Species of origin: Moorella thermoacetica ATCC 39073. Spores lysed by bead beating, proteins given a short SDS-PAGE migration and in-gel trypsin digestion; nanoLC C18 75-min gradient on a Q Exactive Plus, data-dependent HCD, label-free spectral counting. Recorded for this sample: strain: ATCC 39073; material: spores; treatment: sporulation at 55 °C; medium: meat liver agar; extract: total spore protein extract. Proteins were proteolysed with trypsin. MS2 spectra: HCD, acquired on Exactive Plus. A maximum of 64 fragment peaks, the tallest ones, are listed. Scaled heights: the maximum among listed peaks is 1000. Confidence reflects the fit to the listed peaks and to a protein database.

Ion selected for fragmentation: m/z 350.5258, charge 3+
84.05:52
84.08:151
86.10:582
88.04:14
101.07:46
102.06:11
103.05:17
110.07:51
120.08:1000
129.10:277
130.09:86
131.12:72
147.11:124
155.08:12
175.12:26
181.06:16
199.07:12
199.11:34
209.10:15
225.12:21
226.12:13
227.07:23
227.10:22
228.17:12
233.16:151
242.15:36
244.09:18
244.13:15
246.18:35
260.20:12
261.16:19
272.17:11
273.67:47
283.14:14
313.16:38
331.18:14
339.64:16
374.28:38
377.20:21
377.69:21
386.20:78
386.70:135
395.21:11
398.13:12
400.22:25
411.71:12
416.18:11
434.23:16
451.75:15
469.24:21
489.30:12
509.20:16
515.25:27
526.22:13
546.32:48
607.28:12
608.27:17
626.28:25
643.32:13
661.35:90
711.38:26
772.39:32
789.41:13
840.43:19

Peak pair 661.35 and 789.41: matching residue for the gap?
The residue matching the gap of 128.06 is glutamine (Q), residue mass 128.06.

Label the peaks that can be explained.
84.05 -> Imm-Q-NH3; 84.08 -> Imm-K-NH3; 86.10 -> Imm-L/I; 88.04 -> Imm-D; 101.07 -> Imm-Q; 120.08 -> Imm-F; 129.10 -> y1-H2O; 130.09 -> y1-NH3; 147.11 -> y1; 228.17 -> y2-H2O; 233.16 -> a2; 242.15 -> LQ internal; 244.09 -> QD internal; 244.13 -> DK internal; 246.18 -> y2; 261.16 -> b2; 273.67 -> y5^2; 331.18 -> y6^2; 374.28 -> y3; 386.20 -> y7-H2O^2; 386.70 -> y7-NH3^2; 395.21 -> y7^2; 400.22 -> GDKV internal; 416.18 -> DGDK internal; 451.75 -> y8^2; 489.30 -> y4; 546.32 -> y5; 661.35 -> y6; 772.39 -> y7-NH3; 789.41 -> y7

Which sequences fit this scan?
FLQDGDKVK, probability 99%